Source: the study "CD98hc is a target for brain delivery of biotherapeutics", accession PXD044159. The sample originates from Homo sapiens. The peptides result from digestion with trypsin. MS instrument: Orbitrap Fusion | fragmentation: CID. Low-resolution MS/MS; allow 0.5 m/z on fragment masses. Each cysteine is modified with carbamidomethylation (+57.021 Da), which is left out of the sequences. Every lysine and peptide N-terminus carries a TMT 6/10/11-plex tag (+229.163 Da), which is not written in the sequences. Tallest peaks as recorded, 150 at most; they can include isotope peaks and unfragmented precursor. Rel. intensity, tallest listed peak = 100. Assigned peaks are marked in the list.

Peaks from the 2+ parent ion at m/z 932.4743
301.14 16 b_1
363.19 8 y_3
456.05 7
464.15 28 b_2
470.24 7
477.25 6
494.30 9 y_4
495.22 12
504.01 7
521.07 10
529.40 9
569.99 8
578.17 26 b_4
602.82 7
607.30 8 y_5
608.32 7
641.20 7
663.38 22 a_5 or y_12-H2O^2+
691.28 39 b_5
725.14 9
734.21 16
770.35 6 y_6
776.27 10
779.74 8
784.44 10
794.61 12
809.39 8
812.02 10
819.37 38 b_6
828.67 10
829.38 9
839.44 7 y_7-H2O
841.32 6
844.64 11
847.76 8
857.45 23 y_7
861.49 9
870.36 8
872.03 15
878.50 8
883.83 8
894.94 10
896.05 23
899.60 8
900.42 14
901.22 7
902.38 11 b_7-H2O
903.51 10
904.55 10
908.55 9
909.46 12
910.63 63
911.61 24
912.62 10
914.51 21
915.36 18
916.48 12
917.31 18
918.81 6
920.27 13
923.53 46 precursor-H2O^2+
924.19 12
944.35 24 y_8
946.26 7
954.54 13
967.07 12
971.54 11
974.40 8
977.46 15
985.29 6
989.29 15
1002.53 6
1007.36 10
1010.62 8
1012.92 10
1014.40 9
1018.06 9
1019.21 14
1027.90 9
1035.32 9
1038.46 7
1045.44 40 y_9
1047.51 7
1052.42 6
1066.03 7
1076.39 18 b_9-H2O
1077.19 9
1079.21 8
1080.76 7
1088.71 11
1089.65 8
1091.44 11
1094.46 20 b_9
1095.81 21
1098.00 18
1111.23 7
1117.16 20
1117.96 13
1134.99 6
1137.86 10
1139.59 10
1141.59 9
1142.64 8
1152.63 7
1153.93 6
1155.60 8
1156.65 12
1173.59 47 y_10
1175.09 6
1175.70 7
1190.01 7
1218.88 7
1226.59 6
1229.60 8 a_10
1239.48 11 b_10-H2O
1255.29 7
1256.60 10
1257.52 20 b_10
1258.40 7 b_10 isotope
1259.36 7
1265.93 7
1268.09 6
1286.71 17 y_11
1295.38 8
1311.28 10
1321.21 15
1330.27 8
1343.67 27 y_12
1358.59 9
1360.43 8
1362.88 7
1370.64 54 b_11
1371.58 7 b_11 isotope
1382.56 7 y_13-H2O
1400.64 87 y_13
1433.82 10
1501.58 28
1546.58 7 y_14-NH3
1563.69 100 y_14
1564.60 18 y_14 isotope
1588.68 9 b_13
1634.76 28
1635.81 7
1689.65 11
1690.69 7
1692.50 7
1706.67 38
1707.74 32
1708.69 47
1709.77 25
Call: AYGGLQTSSYLMSTR
Probability: 99%
Also possible: -
Modified residues: only the fixed ones; Formula: C78[13C]4H131N20[15N]O26S; Calculated monoisotopic mass: 1862.9399 Da; Mass error: -3.2 ppm; Species: Homo sapiens; Precursor neutral mass: 1862.934 Da; Order taken from the database: T14-R15